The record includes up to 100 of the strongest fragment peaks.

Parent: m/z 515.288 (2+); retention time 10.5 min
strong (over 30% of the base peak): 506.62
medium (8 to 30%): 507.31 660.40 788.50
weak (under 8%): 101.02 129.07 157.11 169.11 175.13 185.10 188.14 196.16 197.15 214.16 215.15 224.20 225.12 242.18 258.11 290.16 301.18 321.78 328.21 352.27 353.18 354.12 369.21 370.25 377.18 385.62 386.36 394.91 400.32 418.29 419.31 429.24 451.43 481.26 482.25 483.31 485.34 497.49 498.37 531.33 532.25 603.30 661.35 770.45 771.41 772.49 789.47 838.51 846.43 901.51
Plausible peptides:
- QLQEIKDR: 99%
Modifications: none
Calculated monoisotopic mass: 1028.5615 Da
Matched intensity: 69%
Backbone bonds with an ion: 7 of 7
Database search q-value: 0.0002
Protein's organism: Ruminiclostridium cellulolyticum
Peak labels:
101.02	a1
157.11	y1-H2O
175.13	y1
214.16	a2
224.20	b2-H2O
242.18	b2
290.16	y2
353.18	b3-NH3
354.12	b3-NH3 M+1
394.91	y6^2+
418.29	y3
419.31	y3 M+1
451.43	y7^2+
482.25	b4-NH3
483.31	b4-NH3 M+1
506.62	p-H2O^2+
531.33	y4
532.25	y4 M+1
660.40	y5
661.35	y5 M+1
771.41	y6-NH3
772.49	y6-NH3 M+1
788.50	y6
789.47	y6 M+1

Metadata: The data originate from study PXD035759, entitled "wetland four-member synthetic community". Sample conditions: organism: Ruminiclostridium cellulolyticum + Desulfovibrio vulgaris + Methanospirillum hungatei + Methanosaeta concilii; strain: H10 + Hildenborough + JF-1 + GP6; material: cells (quad-culture cell pellet); medium: modified VM medium with 10 g/L cellulose. Protease used: trypsin. Recorded with HCD fragmentation (instrument: LTQ Orbitrap Elite). Fragment m/z values are accurate only to about 0.5.